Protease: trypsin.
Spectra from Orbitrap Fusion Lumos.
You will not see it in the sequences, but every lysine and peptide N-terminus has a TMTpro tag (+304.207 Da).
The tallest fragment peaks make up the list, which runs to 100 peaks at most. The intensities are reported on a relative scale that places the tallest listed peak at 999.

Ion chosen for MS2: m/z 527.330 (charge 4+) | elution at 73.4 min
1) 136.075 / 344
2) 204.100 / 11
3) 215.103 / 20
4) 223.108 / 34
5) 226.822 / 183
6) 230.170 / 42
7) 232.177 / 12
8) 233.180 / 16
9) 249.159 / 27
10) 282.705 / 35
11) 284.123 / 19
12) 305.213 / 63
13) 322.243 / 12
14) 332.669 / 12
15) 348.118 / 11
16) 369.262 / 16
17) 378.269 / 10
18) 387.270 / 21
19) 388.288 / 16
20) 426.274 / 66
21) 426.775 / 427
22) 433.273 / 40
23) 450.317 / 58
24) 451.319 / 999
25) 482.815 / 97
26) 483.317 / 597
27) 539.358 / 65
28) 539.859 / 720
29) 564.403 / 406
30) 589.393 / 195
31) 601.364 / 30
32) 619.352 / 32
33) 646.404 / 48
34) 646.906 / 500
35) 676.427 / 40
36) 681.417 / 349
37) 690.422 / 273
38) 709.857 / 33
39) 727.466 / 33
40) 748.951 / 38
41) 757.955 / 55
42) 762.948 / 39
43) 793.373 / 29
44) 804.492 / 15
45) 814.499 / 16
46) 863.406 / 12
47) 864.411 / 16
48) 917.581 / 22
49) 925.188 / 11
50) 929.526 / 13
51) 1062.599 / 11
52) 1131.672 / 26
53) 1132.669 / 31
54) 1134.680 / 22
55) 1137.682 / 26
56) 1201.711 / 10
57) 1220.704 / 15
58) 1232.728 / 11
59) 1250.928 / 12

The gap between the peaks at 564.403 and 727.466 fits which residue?
The residue matching the gap of 163.063 is tyrosine (Y), residue mass 163.063.

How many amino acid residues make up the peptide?
10 residues long.

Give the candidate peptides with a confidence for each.
1. KDLIVDSYIK, firm, 99%

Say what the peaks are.
136.075,imm(Y)
215.103,int VD
282.705,y2++
305.213,cleaved tag
369.262,b1++
426.775,b2++
451.319,y1
483.317,b3++
539.859,b4++
564.403,y2
589.393,b5++
646.906,b6++
681.417,b7-H2O++
690.422,b7++
727.466,y3
762.948,b8-H2O++
814.499,y4
929.526,y5